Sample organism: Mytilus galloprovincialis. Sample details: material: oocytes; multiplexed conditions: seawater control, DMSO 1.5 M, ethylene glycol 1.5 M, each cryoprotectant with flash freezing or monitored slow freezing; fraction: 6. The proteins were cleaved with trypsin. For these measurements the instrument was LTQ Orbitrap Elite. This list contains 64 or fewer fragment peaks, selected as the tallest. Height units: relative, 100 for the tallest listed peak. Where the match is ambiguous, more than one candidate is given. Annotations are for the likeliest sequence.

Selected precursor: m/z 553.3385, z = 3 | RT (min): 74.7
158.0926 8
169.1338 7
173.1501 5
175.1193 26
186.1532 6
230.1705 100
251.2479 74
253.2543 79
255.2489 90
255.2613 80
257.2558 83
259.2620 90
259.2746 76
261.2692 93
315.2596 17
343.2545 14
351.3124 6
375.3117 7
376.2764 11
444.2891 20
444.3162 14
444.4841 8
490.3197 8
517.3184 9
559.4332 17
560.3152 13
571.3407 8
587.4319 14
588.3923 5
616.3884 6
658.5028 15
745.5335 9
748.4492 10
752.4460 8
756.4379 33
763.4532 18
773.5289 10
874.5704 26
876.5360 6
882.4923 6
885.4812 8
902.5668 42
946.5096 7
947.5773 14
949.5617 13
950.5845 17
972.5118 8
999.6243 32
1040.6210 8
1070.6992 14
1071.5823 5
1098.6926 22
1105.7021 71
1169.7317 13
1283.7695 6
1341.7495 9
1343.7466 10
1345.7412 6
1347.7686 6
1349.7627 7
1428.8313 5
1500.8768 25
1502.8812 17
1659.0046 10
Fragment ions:
- y1 +R, 175.12
- y5, 560.32
- y7 +PV, 756.44
- y8 +E, 885.48
- y9 +S, 972.51
- y10 +V, 1071.58
- b1 +(+229.16)-K(+229.16), 587.43
- b3 +VS, 773.53
- b4 +E, 902.57
- b5 +P, 999.62
- b6 +V, 1098.69
- b7 +A, 1169.73
- b8 +N, 1283.77
- y1-NH3, 158.09
- a1, 559.43
- a2, 658.50
- a3, 745.53
- a6, 1070.70
- intact tag, 230.17
Interpretation: (+229.16)-K(+229.16)VSEPVANSLR [very strong, 99%]
Mods: a TMT 6/10/11-plex tag on the N-terminus and a TMT 6/10/11-plex tag on K1; Formula: C67[13C]8H130N18[15N]2O21; Monoisotopic mass: 1656.9928 Da; Error: +0.5 ppm; Stretches of unproven order: S9-L10